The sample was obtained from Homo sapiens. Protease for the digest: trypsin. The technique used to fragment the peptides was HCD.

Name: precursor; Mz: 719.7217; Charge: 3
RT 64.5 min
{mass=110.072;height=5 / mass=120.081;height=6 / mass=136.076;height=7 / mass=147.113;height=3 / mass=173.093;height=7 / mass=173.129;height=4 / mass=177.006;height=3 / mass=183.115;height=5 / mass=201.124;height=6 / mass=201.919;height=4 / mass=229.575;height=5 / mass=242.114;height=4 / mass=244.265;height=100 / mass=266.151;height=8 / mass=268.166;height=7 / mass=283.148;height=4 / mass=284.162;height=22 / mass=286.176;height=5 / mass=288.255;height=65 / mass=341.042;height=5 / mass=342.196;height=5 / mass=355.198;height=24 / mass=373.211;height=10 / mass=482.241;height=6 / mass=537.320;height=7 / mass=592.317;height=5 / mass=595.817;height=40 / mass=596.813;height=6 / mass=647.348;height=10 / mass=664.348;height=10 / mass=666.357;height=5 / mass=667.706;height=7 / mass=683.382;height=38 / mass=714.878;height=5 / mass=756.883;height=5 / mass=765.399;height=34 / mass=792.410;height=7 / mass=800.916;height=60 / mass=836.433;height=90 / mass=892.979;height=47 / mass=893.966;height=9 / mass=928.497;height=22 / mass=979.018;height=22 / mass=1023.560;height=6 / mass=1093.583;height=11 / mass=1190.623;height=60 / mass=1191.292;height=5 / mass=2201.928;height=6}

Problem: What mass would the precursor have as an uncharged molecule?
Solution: Evaluating 3 × (m/z − 1.00728) gives 2156.143 Da.

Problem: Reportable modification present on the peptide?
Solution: Modifications to report: none.

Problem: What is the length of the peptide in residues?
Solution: 22 residues.

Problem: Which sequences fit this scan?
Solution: LSTALAATTHPGPQQPPVGASR (confident)

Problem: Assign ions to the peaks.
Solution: y7 (683.382) | y7²⁺ (342.196) | y11 (1093.583) | y12 (1190.623) | y12²⁺ (595.817) | y13²⁺ (664.348) | y14²⁺ (714.878) | y15²⁺ (765.399) | y16²⁺ (800.916) | y17²⁺ (836.433) | y18²⁺ (892.979) | y19²⁺ (928.497) | y20²⁺ (979.018) | b2 (201.124) | b4 (373.211) | y7-NH3 (666.357) | y15-NH3²⁺ (756.883) | y16-NH3²⁺ (792.410) | b2-H2O (183.115) | b3-H2O (284.162) | b4-H2O (355.198) | a2 (173.129) | int TA (173.093) | int TAL-H2O (268.166) | int TAL (286.176) | immonium H (110.072)

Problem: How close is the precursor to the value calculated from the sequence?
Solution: Taking 719.7185 as the calculated m/z, the error equals +4.4 ppm.

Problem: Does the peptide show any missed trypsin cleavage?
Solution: Missed sites: 0.

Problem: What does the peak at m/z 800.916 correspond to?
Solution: It is y16²⁺ at m/z 800.916: the last 16 residues (ATTHPGPQQPPVGASR), charge 2+.

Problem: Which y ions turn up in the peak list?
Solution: y7, y11, y12, y13, y14, y15, y16, y17, y18, y19 and y20.